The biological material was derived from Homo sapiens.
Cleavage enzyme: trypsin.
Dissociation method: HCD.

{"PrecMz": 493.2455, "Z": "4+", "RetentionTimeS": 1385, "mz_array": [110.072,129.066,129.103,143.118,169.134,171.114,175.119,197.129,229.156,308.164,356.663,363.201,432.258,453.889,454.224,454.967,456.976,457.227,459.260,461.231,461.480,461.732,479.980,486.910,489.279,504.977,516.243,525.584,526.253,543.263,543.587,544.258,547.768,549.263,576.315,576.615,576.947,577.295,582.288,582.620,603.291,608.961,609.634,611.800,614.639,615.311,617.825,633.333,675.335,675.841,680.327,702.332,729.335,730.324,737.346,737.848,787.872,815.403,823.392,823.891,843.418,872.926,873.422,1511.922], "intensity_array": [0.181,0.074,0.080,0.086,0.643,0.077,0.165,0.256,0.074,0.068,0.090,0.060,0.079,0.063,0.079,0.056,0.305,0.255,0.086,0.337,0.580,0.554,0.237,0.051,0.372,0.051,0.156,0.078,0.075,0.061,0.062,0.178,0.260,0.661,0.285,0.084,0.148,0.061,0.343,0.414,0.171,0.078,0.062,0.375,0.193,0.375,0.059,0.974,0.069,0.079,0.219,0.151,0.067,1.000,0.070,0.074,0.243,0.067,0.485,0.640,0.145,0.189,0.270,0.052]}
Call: GAPVATNHQSREVEMSTR (firm)
Precursor mass error: +4.7 ppm | Bonds covered: 10 of 17
Interpreted peaks: y14^3 = 549.263, y14^2 13C = 823.891, y16^4 13C = 461.480, y16^4 13C2 = 461.732, y14^2 = 823.392, y15^3 13C = 582.620, y10^2 = 611.800, y15^3 = 582.288, y16^4 = 461.231, y15^2 13C = 873.422, y9^2 = 547.768, y13^2 = 787.872, y11^2 = 680.327, y16^3 = 614.639, y15^2 = 872.926, immonium H = 110.072, y10-NH3^2 = 603.291, y1 = 175.119, y11^3 13C = 454.224, y13^3 = 525.584, y12^2 13C = 737.848, b2 = 129.066, y12^2 = 737.346, y11^3 = 453.889, y3 = 363.201